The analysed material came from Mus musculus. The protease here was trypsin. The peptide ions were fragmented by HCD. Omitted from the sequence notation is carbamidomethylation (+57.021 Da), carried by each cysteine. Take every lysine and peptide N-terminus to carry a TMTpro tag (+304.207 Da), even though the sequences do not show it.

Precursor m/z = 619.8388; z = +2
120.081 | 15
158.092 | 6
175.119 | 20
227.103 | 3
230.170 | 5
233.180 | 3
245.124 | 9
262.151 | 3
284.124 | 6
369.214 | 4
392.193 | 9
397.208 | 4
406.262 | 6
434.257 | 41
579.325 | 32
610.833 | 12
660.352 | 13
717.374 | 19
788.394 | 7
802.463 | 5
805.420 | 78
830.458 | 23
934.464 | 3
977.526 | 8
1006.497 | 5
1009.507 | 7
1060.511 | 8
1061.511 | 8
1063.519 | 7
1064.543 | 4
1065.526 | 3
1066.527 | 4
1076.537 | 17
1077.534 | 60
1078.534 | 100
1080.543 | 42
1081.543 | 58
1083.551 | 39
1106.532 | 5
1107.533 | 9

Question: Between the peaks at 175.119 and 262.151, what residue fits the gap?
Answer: The gap equals 87.032 and corresponds to serine (S), which has a residue mass of 87.032.

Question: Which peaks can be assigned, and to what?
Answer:
y(1)	175.119
y(2)	262.151
y(5)	579.325
y(7)	805.420
b(1)	434.257
b(3)	660.352
b(4)	717.374
b(5)	830.458
b(6)	977.526
y(1)-17	158.092
y(2)-17	245.124
y(3)-17	392.193
y(7)-17	788.394
a(1)	406.262
a(5)	802.463
parent-18^2	610.833
int(PE)	227.103
int(PEG)	284.124
int(PEGI)	397.208
imm F	120.081

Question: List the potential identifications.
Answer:
* EPEGIFSR (prob. 99%)

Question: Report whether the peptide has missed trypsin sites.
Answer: No missed sites.

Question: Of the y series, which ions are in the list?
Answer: y1, y2, y5 and y7.

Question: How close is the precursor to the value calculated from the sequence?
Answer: From the calculated m/z, 619.8386, an error of +0.2 ppm follows.

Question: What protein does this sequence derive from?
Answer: Large ribosomal subunit protein bL20m (Mrpl20, Q9CQL4), residues 137 to 144.